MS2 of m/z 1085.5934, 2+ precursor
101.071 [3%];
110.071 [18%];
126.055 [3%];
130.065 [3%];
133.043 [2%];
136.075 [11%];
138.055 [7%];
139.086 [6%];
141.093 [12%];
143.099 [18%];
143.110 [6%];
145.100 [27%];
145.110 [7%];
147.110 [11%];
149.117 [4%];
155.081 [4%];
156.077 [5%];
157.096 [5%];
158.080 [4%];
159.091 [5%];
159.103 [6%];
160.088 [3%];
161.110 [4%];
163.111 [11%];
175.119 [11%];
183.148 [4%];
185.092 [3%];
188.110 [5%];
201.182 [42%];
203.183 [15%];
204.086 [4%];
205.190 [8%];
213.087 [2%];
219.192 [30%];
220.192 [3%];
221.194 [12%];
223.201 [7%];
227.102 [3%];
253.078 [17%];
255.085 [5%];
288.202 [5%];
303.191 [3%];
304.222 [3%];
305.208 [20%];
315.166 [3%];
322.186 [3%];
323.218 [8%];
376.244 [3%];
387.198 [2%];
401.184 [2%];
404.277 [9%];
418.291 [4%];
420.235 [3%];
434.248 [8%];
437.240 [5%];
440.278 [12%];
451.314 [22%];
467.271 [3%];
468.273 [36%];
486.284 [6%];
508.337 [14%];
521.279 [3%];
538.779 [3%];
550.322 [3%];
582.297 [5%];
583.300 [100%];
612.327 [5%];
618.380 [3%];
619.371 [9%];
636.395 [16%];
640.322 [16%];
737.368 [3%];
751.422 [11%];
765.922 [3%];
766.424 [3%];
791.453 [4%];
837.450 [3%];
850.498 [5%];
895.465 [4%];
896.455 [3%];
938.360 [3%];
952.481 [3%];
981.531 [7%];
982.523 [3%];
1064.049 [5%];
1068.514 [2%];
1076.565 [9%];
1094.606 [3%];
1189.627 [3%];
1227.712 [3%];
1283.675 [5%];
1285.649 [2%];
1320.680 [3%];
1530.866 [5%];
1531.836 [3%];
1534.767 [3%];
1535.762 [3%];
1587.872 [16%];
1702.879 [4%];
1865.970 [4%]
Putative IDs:
#1 (itraq8)-YN(deam)GPPLEIMVDQGK(itraq8) [confident]
Modified residues: an iTRAQ 8-plex tag on the N-terminus, deamidation on N2 and an iTRAQ 8-plex tag on K14
Intensity explained: 44%
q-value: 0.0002
Protein match: S-formylglutathione hydrolase (C7M84_002158, A0A3R7QHJ7)
Residues: 183-196
Protein's organism: Penaeus vannamei
Measured neutral mass: 2169.172 Da
Order not shown by the fragments: P5-L6
Peak assignments: 583.300 -> b2, 468.273 -> b1, 451.314 -> y1, 305.208 -> tag ion, 636.395 -> y3, 1587.872 -> y12, 640.322 -> b3, 508.337 -> y2, 440.278 -> a1, 136.075 -> Y immonium, 751.422 -> y4, 1076.565 -> b7, 619.371 -> y3-17, 981.531 -> y6, 850.498 -> y5, 1530.866 -> y11, 612.327 -> y8^2, 437.240 -> internal-PPLE, 1702.879 -> y13, 766.424 -> y11^2 isotope, 1094.606 -> y7, 101.071 -> Q immonium, 1189.627 -> b8, 765.922 -> y11^2, 1535.762 -> b11 isotope, 550.322 -> internal-PPLEI, 618.380 -> y3-18, 737.368 -> b4, 1320.680 -> b9, 1534.767 -> b11

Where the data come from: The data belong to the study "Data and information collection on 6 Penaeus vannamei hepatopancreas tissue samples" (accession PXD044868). Sample species: Penaeus vannamei. Conditions of this sample: material: hepatopancreas; treatment: white spot syndrome virus infection; time: 12 h post infection. The protease used was trypsin. The data come from Q Exactive HF.